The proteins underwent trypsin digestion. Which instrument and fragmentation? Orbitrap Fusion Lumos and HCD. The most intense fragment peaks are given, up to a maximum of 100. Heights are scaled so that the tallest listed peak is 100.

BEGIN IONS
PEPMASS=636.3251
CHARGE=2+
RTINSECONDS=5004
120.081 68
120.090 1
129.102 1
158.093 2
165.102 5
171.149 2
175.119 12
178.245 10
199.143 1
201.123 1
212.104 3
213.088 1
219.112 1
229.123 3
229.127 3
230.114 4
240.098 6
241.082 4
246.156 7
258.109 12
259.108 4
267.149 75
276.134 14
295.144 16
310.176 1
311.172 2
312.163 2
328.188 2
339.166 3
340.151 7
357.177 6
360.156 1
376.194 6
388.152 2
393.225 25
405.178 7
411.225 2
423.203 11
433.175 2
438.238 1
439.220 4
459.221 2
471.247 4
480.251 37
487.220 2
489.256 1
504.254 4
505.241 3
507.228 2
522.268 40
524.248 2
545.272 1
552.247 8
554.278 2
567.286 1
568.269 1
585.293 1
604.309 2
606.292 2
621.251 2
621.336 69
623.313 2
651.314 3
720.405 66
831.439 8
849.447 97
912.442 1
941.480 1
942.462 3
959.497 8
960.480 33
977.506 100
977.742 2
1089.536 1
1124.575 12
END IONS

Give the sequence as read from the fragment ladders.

The precursor m/z of 636.3251 at charge 2+ translates to a neutral mass of 1270.636 Da.

Beginning at water plus a proton (19.018), read the y ions from the C-terminus:
y1 175.119: +156.101 = R
y2 246.156: +71.037 = A
y3 393.225: +147.069 = F
y4 522.268: +129.043 = E
y5 621.336: +99.068 = V
y6 720.405: +99.069 = V
y7 849.447: +129.042 = E
y8 977.506: +128.059 = Q
y9 1124.575: +147.069 = F
From the last y ion to the whole peptide (MH+): 147.07 = F

b ions read from the N-terminal end; the starting point is a proton (1.007):
b2 295.144: +294.137 = a gap consistent with F + F
b3 423.203: +128.059 = Q
b4 552.247: +129.044 = E
b5 651.314: +99.067 = V

Peptide: FFQEVVEFAR | calculated mass: 1270.635 Da.

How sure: secure, 99%
Peak annotations: [(120.081, "immonium F"), (158.093, "y1-NH3"), (171.149, "int(VV-CO)"), (175.119, "y1"), (199.143, "int(VV)"), (219.112, "int(FA)"), (229.127, "y2-NH3"), (230.114, "int(QE-CO)"), (240.098, "int(QE-H2O)"), (246.156, "y2"), (258.109, "int(QE)"), (267.149, "a2"), (276.134, "int(FQ)"), (295.144, "b2"), (310.176, "int(EVV-H2O)"), (311.172, "y5++"), (328.188, "int(EVV)"), (339.166, "int(QEV-H2O)"), (357.177, "int(QEV)"), (376.194, "y3-NH3"), (393.225, "y3"), (405.178, "int(FQE)"), (423.203, "b3"), (480.251, "y8-H2O++"), (489.256, "y8++"), (504.254, "y4-H2O"), (505.241, "y4-NH3"), (522.268, "y4"), (524.248, "a4"), (552.247, "b4"), (554.278, "y9-NH3++"), (604.309, "y5-NH3"), (621.336, "y5"), (651.314, "b5"), (720.405, "y6"), (831.439, "y7-H2O"), (849.447, "y7"), (959.497, "y8-H2O"), (960.480, "y8-NH3"), (977.506, "y8"), (1124.575, "y9")]